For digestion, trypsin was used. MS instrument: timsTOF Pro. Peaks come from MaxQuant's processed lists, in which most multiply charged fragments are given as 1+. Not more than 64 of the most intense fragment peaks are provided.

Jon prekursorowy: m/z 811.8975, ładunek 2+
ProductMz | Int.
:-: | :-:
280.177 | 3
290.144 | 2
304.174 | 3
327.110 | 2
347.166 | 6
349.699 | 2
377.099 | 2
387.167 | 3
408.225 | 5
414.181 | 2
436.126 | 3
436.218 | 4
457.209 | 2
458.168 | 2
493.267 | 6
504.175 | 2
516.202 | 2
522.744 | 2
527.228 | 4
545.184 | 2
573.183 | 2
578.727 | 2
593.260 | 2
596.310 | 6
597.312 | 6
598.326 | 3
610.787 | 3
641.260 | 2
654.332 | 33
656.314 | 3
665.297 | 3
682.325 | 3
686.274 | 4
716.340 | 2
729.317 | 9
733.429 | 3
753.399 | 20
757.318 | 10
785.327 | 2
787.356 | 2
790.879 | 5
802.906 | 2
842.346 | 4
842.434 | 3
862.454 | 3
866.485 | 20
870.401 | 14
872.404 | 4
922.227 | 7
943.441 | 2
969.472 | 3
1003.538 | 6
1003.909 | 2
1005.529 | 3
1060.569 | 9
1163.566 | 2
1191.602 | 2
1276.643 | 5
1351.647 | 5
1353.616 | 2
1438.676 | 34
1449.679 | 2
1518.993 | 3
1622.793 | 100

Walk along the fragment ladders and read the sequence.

The precursor is at m/z 811.8975, its charge is 2+, and its neutral mass is 1621.780 Da.

y fragments, read from the C-terminus, starting with one water and one proton (19.018):
y2 290.144: +271.126 = perhaps D + R (order unknown)
y3 347.166: +57.022 = G
y5 597.312: +250.146 = perhaps H + L/I (order unknown)
y6 654.332: +57.020 = G
y7 753.399: +99.067 = V
y8 866.485: +113.086 = L/I
y9 1003.538: +137.053 = H
y10 1060.569: +57.031 = G
y11 1191.602: +131.033 = M
y12 1351.647: +160.045 = C(+57.02)
y13 1438.676: +87.029 = S
Between the last y ion and the whole peptide (MH+): 184.11 = perhaps A + L/I (order unknown)

b series, N-terminal end first, starting from the mass of a proton (1.007):
b? 757.318: +756.311 = residues left unassigned
b? 870.401: +113.083 = L/I
b? 969.472: +99.071 = V
b? 1163.566: +194.094 = perhaps G + H, or P + P (order unknown)
b? 1276.643: +113.077 = L/I
Between the last b ion and the whole peptide (MH+ - H2O): 328.13 = residues left unassigned

Joining the ladders at b 1163.566 and y 597.312: 137.08 = H

From these steps alone: <gap 184.11>SC[Carbamidomethyl]MGHLVGHLG<gap 271.126>. I and L are not distinguished.

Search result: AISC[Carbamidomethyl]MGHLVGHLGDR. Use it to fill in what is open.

- AI: calculated 184.121, observed 184.11
- DR: calculated 271.128, observed 271.126
The peptide's calculated mass is 1621.782 Da.

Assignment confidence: 0.99
Assignments: y2 at 290.144 | y3 at 347.166 | y5 at 597.312 | y6 at 654.332 | y7 at 753.399 | y8 at 866.485 | y9 at 1003.538 | y10 at 1060.569 | y11 at 1191.602 | y11++ at 596.310 | y12 at 1351.647 | y13 at 1438.676 | b7 at 757.318 | b8 at 870.401 | b9 at 969.472 | b11 at 1163.566 | b12 at 1276.643 | y9-H2O++ at 493.267 | b4-H2O at 414.181 | a7 at 729.317 | p-H2O++ at 802.906 | p at 1622.793